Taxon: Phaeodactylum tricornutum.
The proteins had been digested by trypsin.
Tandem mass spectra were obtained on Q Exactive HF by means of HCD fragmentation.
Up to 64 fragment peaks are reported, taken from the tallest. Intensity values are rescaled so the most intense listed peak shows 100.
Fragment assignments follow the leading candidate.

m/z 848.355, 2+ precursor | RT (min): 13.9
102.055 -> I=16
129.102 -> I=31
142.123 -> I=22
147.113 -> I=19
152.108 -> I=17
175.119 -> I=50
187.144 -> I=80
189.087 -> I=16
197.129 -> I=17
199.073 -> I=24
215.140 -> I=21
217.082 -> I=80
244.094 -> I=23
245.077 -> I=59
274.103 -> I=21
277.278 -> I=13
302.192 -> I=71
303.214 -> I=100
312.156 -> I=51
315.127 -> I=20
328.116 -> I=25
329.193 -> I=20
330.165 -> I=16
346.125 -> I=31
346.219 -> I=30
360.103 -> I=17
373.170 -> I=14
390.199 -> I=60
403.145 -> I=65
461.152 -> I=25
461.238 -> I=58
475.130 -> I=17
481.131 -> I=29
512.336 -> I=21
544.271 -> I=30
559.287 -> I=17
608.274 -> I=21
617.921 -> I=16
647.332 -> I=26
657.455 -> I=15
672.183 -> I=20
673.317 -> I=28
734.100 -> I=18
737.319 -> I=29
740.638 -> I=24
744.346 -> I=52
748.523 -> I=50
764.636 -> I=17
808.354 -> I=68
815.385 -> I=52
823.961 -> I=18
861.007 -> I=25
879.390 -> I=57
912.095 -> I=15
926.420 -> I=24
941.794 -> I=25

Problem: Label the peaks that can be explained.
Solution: {"y1": 147.113, "y3": 390.199, "y4": 461.238, "y5": 608.274, "y6": 737.319, "y7": 808.354, "y8": 879.390, "b2": 215.140, "b3": 330.165, "y1-H2O": 129.102, "y3-NH3": 373.170, "y5-CH4SO": 544.271, "y6-CH4SO": 673.317, "b2-H2O": 197.129, "b3-H2O": 312.156, "a2": 187.144, "internal-TDE-H2O": 328.116, "internal-TDE": 346.125, "internal-DED": 360.103, "internal-TDED": 461.152, "internal-DEDD": 475.130, "E immonium": 102.055}

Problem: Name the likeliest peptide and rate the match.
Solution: LTDEDDQAAEM[+15.9949]ANEK
Probability correct: 99%
Alternative assignments: none close

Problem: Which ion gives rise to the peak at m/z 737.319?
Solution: The signal at m/z 737.319 is annotated y6: the last 6 residues (EMANEK), charge 1+.

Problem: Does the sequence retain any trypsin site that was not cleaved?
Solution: No site was missed.